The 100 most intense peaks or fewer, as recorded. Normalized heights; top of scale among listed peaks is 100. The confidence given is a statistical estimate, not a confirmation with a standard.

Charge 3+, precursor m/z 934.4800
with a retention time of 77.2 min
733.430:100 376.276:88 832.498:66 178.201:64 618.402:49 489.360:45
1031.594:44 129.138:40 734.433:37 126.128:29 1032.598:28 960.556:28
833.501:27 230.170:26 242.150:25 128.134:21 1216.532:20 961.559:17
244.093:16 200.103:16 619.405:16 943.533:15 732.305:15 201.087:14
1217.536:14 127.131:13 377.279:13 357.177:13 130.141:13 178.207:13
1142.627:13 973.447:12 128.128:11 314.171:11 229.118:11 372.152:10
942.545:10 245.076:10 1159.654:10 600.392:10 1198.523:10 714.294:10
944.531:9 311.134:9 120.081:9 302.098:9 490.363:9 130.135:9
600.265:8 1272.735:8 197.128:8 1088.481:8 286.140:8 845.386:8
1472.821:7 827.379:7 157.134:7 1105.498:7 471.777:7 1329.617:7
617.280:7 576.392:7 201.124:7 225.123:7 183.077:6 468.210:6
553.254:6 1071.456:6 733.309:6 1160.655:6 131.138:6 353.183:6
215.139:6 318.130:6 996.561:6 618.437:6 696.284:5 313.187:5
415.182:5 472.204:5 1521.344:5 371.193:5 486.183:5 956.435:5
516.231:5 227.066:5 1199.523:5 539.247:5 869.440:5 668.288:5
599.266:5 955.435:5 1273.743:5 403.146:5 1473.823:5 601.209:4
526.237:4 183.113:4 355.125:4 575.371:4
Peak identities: 733.430 (y4), 376.276 (y1), 832.498 (y5), 618.402 (y3), 489.360 (y2), 1031.594 (y7), 129.138 (reporter), 734.433 (y4 isotope), 126.128 (reporter), 1032.598 (y7 isotope), 960.556 (y6), 833.501 (y5 isotope), 230.170 (whole tag), 242.150 (int(LQ)), 128.134 (reporter), 1216.532 (b11), 961.559 (y6 isotope), 244.093 (int(QD)), 200.103 (int(QA)), 619.405 (y3 isotope), 943.533 (y6-NH3), 732.305 (b7), 201.087 (int(AE)), 1217.536 (b11 isotope), 127.131 (reporter), 377.279 (y1 isotope), 357.177 (int(DLQ)), 130.141 (reporter), 1142.627 (y8-NH3), 973.447 (b9), 128.128 (reporter), 314.171 (int(IAE)), 229.118 (b2), 372.152 (int(QDQ)), 942.545 (y6-H2O), 245.076 (int(DE)), 1159.654 (y8), 600.392 (y3-H2O), 1198.523 (b11-H2O), 714.294 (b7-H2O), 944.531 (y6-NH3 isotope), 302.098 (int(DGE)), 490.363 (y2 isotope), 130.135 (reporter), 1272.735 (y9), 1088.481 (b10), 286.140 (b3), 845.386 (b8), 1472.821 (y11), 827.379 (b8-H2O), 471.777 (y6-H2O 2+), 1329.617 (b12), 617.280 (b6), 201.124 (a2), 183.077 (int(AE-H2O)), 1071.456 (b10-NH3), 733.309 (b7 isotope), 1160.655 (y8 isotope), 131.138 (reporter), 353.183 (int(ELQ-H2O)), 318.130 (int(TTD)), 313.187 (int(QIA)), 415.182 (b4), 472.204 (int(DLQD)), 371.193 (int(ELQ)), 956.435 (b9-H2O isotope), 516.231 (b5), 227.066 (int(DE-H2O)), 1199.523 (b11-H2O isotope), 599.266 (b6-H2O), 955.435 (b9-H2O), 1273.743 (y9 isotope), 403.146 (int(DGET)), 1473.823 (y11 isotope)
Plausible peptides:
1. LDGETTDLQDQIAELQAQVDELK(tmt), probability 99%
Mods: a TMT 6/10/11-plex tag on K23
Molecular formula: C116[13C]4H198N29[15N]O46
Matched intensity: 84%
Backbone bonds with an ion: 20 of 22
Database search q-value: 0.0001
Organism: Mus musculus
Measured neutral mass: 2800.418 Da

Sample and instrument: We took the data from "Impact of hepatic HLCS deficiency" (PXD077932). The sample was obtained from Mus musculus. Experimental condition: run type: fraction series; material: liver; genotype: Hlcs floxed; time: 24 h fasted; tmt mix: eGFP-injected control and iCre-injected Hlcs liver knockout; fraction: 19. The protein sample was treated with trypsin for digestion. The spectra come from Orbitrap Fusion Lumos, and fragmentation was by HCD.